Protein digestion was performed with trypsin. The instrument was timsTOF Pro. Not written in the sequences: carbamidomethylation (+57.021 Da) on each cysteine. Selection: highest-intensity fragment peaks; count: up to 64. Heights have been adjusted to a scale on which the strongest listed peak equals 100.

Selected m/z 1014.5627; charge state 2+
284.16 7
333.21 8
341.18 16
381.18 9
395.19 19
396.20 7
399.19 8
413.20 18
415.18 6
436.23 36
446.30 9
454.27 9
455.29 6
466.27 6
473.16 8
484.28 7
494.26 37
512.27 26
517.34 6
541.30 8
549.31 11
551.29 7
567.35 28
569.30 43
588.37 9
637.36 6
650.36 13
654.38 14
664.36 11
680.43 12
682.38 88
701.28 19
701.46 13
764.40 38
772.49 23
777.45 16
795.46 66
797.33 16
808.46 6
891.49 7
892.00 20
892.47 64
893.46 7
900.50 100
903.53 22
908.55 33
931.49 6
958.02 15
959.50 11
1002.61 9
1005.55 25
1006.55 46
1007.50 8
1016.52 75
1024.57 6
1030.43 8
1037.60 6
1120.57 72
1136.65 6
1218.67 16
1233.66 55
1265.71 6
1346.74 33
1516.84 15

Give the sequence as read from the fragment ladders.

The 2+ precursor at m/z 1014.5627 corresponds to a neutral mass of 2027.111 Da.

Series: y; read from: C-terminus; start: water plus a proton (19.018):
y 436.23: +417.21 = a gap of unknown composition
y 549.31: +113.08 = L/I
y 650.36: +101.05 = T
y 764.40: +114.04 = N
y 892.47: +128.07 = Q
y 1005.55: +113.08 = L/I
y 1120.57: +115.02 = D
y 1233.66: +113.09 = L/I
y 1346.74: +113.08 = L/I
y 1516.84: +170.10 = a gap (could be A + V, or G + L/I, in either order)
The gap from the last y ion to the whole peptide (MH+) is 511.28, which corresponds to a gap of unknown composition

Starting from a proton (1.007), the b series reads from the N-terminus:
b 413.20: +412.19 = a gap of unknown composition
b 512.27: +99.07 = V
b 569.30: +57.03 = G
b 682.38: +113.08 = L/I
b 795.46: +113.08 = L/I
b 908.55: +113.09 = L/I
b 1136.65: +228.10 = a gap (could be D + L/I, or E + V, or M + P, or N + N, in either order)

That gives (412.19 Da)VGLLLDLQNTL(417.21 Da); these steps do not settle the rest. Each L may be isoleucine.

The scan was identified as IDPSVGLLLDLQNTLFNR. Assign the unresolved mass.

The gap of 412.19 is IDPS, calculated 412.196.
The gap of 417.21 is FNR, calculated 417.212.
Its calculated mass is 2027.105 Da, and the precursor gives 2027.111.

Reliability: almost certain
Ions assigned: 436.23 [y3+ +FNR] | 549.31 [y4+ +L] | 650.36 [y5+ +T] | 764.40 [y6+ +N] | 892.47 [y7+ +Q] | 1005.55 [y8+ +L] | 1120.57 [y9+ +D] | 1233.66 [y10+ +L] | 1346.74 [y11+ +L] | 1516.84 [y13+ +GL] | 808.46 [y14++ +V] | 900.50 [y16++ +PS] | 958.02 [y17++ +D] | 413.20 [b4+] | 512.27 [b5+ +V] | 569.30 [b6+ +G] | 682.38 [b7+ +L] | 795.46 [b8+ +L] | 908.55 [b9+ +L] | 1136.65 [b11+ +DL] | 891.49 [y16-H2O++] | 892.00 [y16-NH3++] | 395.19 [b4-H2O+] | 494.26 [b5-H2O+] | 551.29 [b6-H2O+] | 664.36 [b7-H2O+] | 777.45 [b8-H2O+] | 484.28 [a5+] | 541.30 [a6+] | 654.38 [a7+] | 284.16 [int PSV] | 341.18 [int PSVG] | 399.19 [int DPSV] | 455.29 [int LLLD] | 567.35 [int PSVGLL]